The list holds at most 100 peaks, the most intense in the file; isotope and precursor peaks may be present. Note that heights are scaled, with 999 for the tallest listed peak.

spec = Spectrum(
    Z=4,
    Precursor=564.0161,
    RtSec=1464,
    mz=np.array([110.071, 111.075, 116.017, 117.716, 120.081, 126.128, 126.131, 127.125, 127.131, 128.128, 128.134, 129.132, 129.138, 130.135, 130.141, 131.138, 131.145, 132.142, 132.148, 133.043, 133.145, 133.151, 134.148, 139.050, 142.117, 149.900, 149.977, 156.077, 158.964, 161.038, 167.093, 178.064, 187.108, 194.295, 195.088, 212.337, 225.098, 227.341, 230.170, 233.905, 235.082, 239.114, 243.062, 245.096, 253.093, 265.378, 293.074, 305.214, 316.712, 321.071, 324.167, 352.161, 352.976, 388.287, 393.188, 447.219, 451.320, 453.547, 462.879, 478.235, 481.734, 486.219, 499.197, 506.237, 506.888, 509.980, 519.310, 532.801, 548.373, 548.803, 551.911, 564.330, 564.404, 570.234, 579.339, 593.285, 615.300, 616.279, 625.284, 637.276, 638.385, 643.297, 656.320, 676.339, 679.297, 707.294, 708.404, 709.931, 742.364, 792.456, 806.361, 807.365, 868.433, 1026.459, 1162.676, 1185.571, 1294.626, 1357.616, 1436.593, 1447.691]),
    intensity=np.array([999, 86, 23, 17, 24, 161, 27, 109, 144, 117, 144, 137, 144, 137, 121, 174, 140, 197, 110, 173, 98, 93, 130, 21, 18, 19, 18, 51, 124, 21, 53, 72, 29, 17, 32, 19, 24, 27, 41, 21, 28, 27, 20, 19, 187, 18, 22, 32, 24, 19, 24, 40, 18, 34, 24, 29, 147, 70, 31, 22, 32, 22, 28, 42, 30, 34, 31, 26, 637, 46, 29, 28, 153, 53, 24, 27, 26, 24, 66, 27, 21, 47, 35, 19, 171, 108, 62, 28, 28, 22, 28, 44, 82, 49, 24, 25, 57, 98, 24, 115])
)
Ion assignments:
451.32  y1 +K(+304.21)
548.37  y2 +P
708.40  y3 +C(+57.02)
868.43  y4 +C(+57.02)
1447.69  y9
253.09  b2 +HD
352.16  b3 +V
499.20  b4 +M(+15.99)
570.23  b5 +A
707.29  b6 +H
806.36  b7 +V
235.08  b2-H2O
506.24  b5-CH4SO
643.30  b6-CH4SO
742.36  b7-CH4SO
1026.46  b9-H2O
225.10  a2
324.17  a3
679.30  a6
167.09  int. GH-CO
195.09  int. GH
239.11  int. HT
293.07  int. C(+57.02)C(+57.02)-CO
321.07  int. C(+57.02)C(+57.02)
110.07  H immonium
120.08  F immonium
133.04  C(cam) immonium
305.21  cleaved tag
126.13  reporter ion
126.13  reporter ion
127.13  reporter ion
127.13  reporter ion
128.13  reporter ion
128.13  reporter ion
129.13  reporter ion
129.14  reporter ion
130.14  reporter ion
130.14  reporter ion
131.14  reporter ion
131.15  reporter ion
132.14  reporter ion
132.15  reporter ion
133.15  reporter ion
133.15  reporter ion
134.15  reporter ion
111.08  H immonium 13C
Top hit: HDVM(+15.99)AHVHTFGHC(+57.02)C(+57.02)PK(+304.21)
Chance of being right: 99%
Mods: oxidation on M4, carbamidomethylation on C13, carbamidomethylation on C14 and a TMTpro tag on K16 | Elemental formula: C90[13C]7H146N28[15N]2O26S3 | Monoisotopic mass: 2252.0362 Da | Mass error: -0.4 ppm | Share of listed intensity explained: 75% | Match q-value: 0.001 | Taxon: Rattus norvegicus | Measured neutral mass: 2252.035 Da

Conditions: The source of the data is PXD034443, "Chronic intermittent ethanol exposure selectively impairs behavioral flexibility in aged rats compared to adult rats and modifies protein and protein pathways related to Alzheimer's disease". In terms of species, the sample is from Rattus norvegicus. Experimental condition: material: hippocampus; time: young adult (8 weeks old at start); tmt mix: ethanol gavage and water gavage rats; fraction: 22. Proteins were proteolysed with trypsin. Recorded on Q Exactive HF.